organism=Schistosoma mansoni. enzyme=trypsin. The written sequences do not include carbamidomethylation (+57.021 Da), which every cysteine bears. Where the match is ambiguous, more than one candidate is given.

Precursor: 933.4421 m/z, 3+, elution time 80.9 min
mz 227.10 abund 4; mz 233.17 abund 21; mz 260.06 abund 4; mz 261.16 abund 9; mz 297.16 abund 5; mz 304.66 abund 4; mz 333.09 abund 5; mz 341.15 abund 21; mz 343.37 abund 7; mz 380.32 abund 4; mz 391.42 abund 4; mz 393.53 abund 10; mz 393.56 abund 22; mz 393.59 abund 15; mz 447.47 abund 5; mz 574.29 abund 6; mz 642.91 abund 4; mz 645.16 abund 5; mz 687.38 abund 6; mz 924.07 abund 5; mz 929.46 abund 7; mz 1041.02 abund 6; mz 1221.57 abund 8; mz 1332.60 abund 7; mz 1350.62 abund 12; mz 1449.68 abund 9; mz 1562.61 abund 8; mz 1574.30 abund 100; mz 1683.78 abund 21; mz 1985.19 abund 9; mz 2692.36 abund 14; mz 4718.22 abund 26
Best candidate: LFSEWPENISFVQEYNEIFNHR (0.60)
Precursor neutral mass: 2797.304 Da
Assigned peaks:
233.17: a2
261.16: b2
929.46: y7
1221.57: y9
1332.60: b11-H2O
1350.62: b11
1449.68: b12